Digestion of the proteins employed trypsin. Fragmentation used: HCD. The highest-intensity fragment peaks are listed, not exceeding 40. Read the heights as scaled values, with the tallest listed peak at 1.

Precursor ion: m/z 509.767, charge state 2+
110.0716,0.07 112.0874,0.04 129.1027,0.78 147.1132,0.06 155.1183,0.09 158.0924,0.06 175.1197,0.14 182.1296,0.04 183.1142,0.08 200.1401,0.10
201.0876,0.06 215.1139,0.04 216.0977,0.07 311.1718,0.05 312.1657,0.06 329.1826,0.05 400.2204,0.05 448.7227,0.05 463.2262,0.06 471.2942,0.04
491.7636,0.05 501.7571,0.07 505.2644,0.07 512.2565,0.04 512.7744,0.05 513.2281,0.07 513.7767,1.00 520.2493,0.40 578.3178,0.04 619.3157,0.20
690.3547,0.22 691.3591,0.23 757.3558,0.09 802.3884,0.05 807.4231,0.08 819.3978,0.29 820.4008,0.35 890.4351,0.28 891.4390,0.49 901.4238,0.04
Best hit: KAEAVGSGSGR, 0.99
Modified residues: none | Chemical formula: C40H71N15O16 | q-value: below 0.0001 | Neutral mass: 1017.519 Da | Stretches of unproven order: S7-G10
Peak assignments: y1 = 175.12; y5 = 463.23; y6 = 520.25; y7 = 619.32; y8 = 690.35; y9 = 819.40; y10 = 890.44; b2 = 200.14; b3 = 329.18; b4 = 400.22; y1-NH3 = 158.09; y2-NH3 = 215.11; b2-H2O = 182.13; b2-NH3 = 183.11; b3-H2O = 311.17; imm(R-NH3) = 112.09